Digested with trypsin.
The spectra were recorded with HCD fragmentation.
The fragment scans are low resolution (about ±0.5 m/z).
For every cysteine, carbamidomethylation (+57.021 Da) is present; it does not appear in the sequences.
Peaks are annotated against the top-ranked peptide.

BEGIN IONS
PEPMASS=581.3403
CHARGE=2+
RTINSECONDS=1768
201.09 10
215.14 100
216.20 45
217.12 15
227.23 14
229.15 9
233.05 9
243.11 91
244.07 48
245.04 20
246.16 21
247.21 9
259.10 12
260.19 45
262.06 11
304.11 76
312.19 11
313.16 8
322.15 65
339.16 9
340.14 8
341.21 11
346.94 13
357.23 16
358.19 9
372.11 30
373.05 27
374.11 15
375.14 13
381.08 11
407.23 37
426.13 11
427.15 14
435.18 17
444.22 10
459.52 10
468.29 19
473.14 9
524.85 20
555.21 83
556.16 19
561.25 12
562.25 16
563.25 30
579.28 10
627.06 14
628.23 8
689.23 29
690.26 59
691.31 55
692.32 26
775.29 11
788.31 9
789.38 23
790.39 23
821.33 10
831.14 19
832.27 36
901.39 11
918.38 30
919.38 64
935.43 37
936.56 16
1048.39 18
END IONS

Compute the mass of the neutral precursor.
1160.666 Da; that is (m/z − 1.00728) times 2.

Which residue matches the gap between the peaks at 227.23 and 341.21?
The residue matching the gap of 113.98 is asparagine (N), residue mass 114.04.

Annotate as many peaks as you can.
555.21 [y5]; 821.33 [y7 +EH]; 935.43 [y8 +N]; 468.29 [y8++]; 1048.39 [y9 +I]; 524.85 [y9++]; 227.23 [b2 +LI]; 341.21 [b3 +N]; 304.11 [b5++ +EH]; 918.38 [y8-NH3]; 556.16 [y5 13C]; 936.56 [y8 13C]

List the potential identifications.
LINEHPGLLR, probability 95%